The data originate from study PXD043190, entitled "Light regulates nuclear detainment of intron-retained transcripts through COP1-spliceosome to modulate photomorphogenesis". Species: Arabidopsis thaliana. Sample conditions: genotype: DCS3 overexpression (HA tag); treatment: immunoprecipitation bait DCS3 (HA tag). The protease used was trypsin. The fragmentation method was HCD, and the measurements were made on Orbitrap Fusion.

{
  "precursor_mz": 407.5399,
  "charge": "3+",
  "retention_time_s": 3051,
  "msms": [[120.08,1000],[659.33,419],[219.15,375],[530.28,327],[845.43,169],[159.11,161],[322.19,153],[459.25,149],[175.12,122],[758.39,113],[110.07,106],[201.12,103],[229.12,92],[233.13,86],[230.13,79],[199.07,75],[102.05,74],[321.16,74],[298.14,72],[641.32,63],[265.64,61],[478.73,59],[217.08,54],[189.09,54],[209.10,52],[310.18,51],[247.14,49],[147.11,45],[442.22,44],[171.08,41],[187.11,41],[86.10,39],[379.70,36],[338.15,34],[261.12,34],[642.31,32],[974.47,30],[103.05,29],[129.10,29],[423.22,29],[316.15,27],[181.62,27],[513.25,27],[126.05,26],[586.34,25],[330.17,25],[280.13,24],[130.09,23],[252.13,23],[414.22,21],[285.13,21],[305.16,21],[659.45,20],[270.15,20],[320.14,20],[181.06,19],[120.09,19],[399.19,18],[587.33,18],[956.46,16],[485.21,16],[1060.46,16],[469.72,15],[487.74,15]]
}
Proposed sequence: FVESVEAHFR
Estimated probability: 99%
Other candidates: none close
Modified residues: none | Formula: C56H81N15O16 | Theoretical neutral mass: 1219.5986 Da | Precursor error: -0.6 ppm | Explained intensity: 87% | Bonds covered: 8 of 9 | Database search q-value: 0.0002
Peaks accounted for: y(1)+ (175.12) | y(2)+ (322.19) | y(3)+ (459.25) | y(3)++ (230.13) | y(4)+ (530.28) | y(4)++ (265.64) | y(5)+ (659.33) | y(5)++ (330.17) | y(6)+ (758.39) | y(6)++ (379.70) | y(7)+ (845.43) | y(7)++ (423.22) | y(8)+ (974.47) | y(8)++ (487.74) | b(2)+ (247.14) | y(2)-NH3+ (305.16) | y(3)-NH3+ (442.22) | y(4)-NH3+ (513.25) | y(5)-H2O+ (641.32) | y(5)-H2O++ (321.16) | y(7)-H2O++ (414.22) | y(8)-H2O+ (956.46) | y(8)-H2O++ (478.73) | a(2)+ (219.15) | SV-CO internal (159.11) | SV internal (187.11) | ES-CO internal (189.09) | ES-H2O internal (199.07) | VE-CO internal (201.12) | AH internal (209.10) | ES internal (217.08) | VE internal (229.12) | HF internal (285.13) | VES-H2O internal (298.14) | VES internal (316.15) | EAH-H2O internal (320.14) | EAH internal (338.15) | EAHF internal (485.21) | imm. E (102.05) | imm. H (110.07) | imm. F (120.08)